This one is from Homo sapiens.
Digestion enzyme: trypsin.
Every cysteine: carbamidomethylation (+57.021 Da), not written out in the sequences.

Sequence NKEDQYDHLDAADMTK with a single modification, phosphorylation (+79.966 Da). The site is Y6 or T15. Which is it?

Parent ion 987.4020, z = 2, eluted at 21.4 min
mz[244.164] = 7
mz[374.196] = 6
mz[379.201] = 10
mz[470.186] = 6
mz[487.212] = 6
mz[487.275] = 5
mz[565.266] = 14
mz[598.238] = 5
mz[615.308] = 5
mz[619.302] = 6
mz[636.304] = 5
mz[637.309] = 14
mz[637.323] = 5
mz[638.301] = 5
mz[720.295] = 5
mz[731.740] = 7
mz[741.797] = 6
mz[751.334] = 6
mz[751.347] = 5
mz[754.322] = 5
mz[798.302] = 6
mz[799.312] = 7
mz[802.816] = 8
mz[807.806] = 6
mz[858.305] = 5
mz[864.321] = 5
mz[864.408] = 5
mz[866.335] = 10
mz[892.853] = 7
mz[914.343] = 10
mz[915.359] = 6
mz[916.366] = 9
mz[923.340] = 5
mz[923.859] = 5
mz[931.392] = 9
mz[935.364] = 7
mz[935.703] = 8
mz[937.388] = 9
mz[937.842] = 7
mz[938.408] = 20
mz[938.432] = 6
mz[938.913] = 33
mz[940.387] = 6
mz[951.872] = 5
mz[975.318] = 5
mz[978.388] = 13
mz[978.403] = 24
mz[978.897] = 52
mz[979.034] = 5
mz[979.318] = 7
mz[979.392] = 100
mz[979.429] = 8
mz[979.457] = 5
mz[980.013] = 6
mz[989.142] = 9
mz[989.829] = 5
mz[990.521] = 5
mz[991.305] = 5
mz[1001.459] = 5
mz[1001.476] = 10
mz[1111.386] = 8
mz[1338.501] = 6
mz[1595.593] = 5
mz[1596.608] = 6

Localization to Y6 is in line with y3 at 379.201, y5 at 565.266 and y9 at 1001.476; localization to T15 is not. The site is Y6, that is, NKEDQY[Phospho]DHLDAADMTK.

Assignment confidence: firm
Explained peaks:
979.392 → parent-NH3 2+ isotope
978.897 → parent-NH3 2+
938.913 → parent-H3PO4 2+ isotope
978.403 → parent-H2O 2+
938.408 → parent-H3PO4 2+
565.266 → y5
914.343 → b15 2+
379.201 → y3
1001.476 → y9
866.335 → y14 2+
487.212 → b4
1338.501 → b10
1596.608 → b13 isotope
470.186 → b4-NH3
798.302 → b13 2+
751.334 → y7
1595.593 → b13
598.238 → b5-NH3
864.408 → y8
858.305 → b6
636.304 → y6